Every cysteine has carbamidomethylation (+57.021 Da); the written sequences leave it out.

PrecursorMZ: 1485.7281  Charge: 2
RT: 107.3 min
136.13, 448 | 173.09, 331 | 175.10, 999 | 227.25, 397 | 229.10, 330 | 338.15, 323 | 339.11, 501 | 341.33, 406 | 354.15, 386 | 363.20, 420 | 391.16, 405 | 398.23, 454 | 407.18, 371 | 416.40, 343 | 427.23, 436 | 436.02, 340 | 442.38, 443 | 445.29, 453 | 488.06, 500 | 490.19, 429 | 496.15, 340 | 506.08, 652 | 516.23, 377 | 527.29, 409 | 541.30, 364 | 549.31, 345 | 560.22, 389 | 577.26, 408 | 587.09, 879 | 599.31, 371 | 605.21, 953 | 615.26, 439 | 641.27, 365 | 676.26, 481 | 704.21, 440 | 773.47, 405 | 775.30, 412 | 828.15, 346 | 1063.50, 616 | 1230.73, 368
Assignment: DM(ox)GADVVVAWPTAQIAVM(ox)GASGAVGFVYR (confidence 0.90)
Mods: oxidation on M2 and oxidation on M18 | Chemical formula: C132H204N34O40S2 | Calculated mass: 2969.4416 Da | Matched intensity: 30% | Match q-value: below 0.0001 | Protein's organism: Mycolicibacterium smegmatis | Measured neutral mass: 2969.442 Da | Residues whose order the peaks leave open: D1-A4, V8-V24, G25-V27
Marked peaks:
136.13, 448 imm. Y | 173.09, 331 unknown | 175.10, 999 y1 | 227.25, 397 unknown | 229.10, 330 unknown | 338.15, 323 y2 | 339.11, 501 unknown | 341.33, 406 unknown | 354.15, 386 unknown | 363.20, 420 unknown | 391.16, 405 b4 | 398.23, 454 unknown | 407.18, 371 unknown | 416.40, 343 unknown | 427.23, 436 unknown | 436.02, 340 unknown | 442.38, 443 unknown | 445.29, 453 unknown | 488.06, 500 unknown | 490.19, 429 unknown | 496.15, 340 unknown | 506.08, 652 b5 | 516.23, 377 unknown | 527.29, 409 unknown | 541.30, 364 unknown | 549.31, 345 unknown | 560.22, 389 unknown | 577.26, 408 a6 | 587.09, 879 unknown | 599.31, 371 unknown | 605.21, 953 b6 | 615.26, 439 unknown | 641.27, 365 y5 | 676.26, 481 a7 | 704.21, 440 b7 | 773.47, 405 unknown | 775.30, 412 unknown | 828.15, 346 unknown | 1063.50, 616 unknown | 1230.73, 368 unknown

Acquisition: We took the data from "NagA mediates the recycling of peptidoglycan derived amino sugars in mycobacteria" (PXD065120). Source species: Mycolicibacterium smegmatis. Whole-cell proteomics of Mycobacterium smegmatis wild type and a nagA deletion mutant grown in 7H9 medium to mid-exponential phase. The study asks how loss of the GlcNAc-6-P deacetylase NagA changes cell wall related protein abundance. Experimental condition: material: whole cells; medium: Middlebrook 7H9; time: mid-exponential phase (OD600 0.8); genotype: nagA deletion mutant. The sample was digested using trypsin. Instrument of acquisition: Orbitrap Fusion. Fragment m/z values are accurate only to about 0.5.